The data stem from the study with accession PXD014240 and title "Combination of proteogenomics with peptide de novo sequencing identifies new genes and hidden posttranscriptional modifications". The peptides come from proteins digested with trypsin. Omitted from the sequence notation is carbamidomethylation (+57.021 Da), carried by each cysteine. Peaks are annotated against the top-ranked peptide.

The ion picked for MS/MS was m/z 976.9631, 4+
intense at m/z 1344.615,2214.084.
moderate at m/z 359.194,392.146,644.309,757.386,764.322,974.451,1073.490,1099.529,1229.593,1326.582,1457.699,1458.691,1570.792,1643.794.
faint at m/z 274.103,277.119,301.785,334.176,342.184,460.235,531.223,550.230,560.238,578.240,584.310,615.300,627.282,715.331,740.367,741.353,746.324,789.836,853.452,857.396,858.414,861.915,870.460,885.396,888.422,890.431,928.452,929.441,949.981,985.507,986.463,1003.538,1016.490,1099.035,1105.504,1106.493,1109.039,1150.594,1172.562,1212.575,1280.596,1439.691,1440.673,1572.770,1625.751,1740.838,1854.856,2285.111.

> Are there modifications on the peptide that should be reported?
The answer is yes: deamidation on N24.

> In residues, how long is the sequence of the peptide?
36 amino acid residues.

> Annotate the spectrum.
y3 +PDK 359.194, y4 +T 460.235, y7 +GSH 741.353, y8 +F 888.422, y9 +Q 1016.490, y10 +G 1073.490, y11 +V 1172.562, y12 +G 1229.593, y12++ 615.300, y13 +N(deam) 1344.615, y14 +I 1457.699, y15 +L 1570.792, y18++ +TNI 949.981, y21 +PSM 2214.084, y22 +A 2285.111, b3 +SVF 334.176, b5 +ED 578.240, b6 +W 764.322, b8 +PL 974.451, b9 +M 1105.504, y12-NH3 1212.575, y13-H2O 1326.582, y14-H2O 1439.691, y14-NH3 1440.673, y21-NH3++ 1099.035, b5-H2O 560.238, b6-H2O 746.324, internal-ESG 274.103, internal-FE 277.119, internal-PLM 342.184, internal-FED 392.146, internal-PSMTN 531.223, internal-PLMLE 584.310, internal-PSMTNI 644.309, y14 isotope 1458.691

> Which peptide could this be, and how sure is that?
{"SVFEDWPLMLESGEAPSMTNILIN(deam)GVGQFGSHTPDK": 0.99}

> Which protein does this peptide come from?
Multicopper oxidase (SMACR_03042, A0A8S8ZTW7), residues 304 to 339.